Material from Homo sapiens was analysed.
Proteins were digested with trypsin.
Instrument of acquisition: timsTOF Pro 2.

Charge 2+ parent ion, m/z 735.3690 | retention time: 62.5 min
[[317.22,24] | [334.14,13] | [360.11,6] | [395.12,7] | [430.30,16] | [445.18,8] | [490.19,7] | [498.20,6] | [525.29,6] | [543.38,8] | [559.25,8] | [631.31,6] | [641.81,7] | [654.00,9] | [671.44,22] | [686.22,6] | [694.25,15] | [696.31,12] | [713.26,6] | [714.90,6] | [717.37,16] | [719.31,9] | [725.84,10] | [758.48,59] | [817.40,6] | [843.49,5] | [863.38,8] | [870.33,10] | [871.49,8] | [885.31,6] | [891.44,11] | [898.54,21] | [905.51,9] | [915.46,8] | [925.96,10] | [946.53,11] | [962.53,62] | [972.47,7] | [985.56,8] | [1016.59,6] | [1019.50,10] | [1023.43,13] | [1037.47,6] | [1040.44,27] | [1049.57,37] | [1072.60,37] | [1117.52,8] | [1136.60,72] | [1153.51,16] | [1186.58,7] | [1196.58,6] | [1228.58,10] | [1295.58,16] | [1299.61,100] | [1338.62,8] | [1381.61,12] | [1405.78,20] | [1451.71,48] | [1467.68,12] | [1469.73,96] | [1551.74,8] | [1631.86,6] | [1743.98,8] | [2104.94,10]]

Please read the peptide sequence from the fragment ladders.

The 2+ precursor ion, m/z 735.3690, has neutral mass 1468.723 Da.

y ions, from the C-terminus, starting at water plus a proton (19.018):
y 317.22: +298.20 = an unread stretch
y 430.30: +113.08 = L/I
y 543.38: +113.08 = L/I
y 671.44: +128.06 = Q
y 758.48: +87.04 = S
y 905.51: +147.03 = M(+15.99)
y 962.53: +57.02 = G
y 1049.57: +87.04 = S
y 1136.60: +87.03 = S
y 1299.61: +163.01 = M(+31.99)
The gap from the last y ion to the whole peptide (MH+) is 170.12, which corresponds to a gap that could be A + V, or G + L/I

b series read N-terminus first; origin at a proton (1.007):
b 334.14: +333.13 = a gap that could be F + W, or M(+15.99) + W
b 1040.44: +706.30 = an unread stretch
b 1153.51: +113.07 = L/I
Going from the last b ion to the whole peptide (MH+ minus water): 298.21 = an unread stretch

The steps fix [170.12 Da]M(diox)SSGM(ox)SQLL[298.20 Da], where a mass stands for residues that they leave open. L stands for leucine or isoleucine, which have the same mass.

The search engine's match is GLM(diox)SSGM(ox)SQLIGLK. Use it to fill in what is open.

170.12 = GL (calculated 170.106)
298.20 = GLK (calculated 298.200)
Peptide mass: 1468.727 Da (calculated).

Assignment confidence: 85%
Peak annotations:
1299.61  y(12)
1469.73  p
1136.60  y(11)
962.53  y(9)
758.48  y(7)
1072.60  y(11)-CH4SO
1049.57  y(10)
1040.44  b(10)
317.22  y(3)
671.44  y(6)
898.54  y(9)-CH4SO
430.30  y(4)
1153.51  b(11)
694.25  b(7)-H2O
334.14  b(3)
1023.43  b(10)-NH3
905.51  y(8)
543.38  y(5)
641.81  y(12)-NH3^2
490.19  b(5)-H2O
525.29  y(10)^2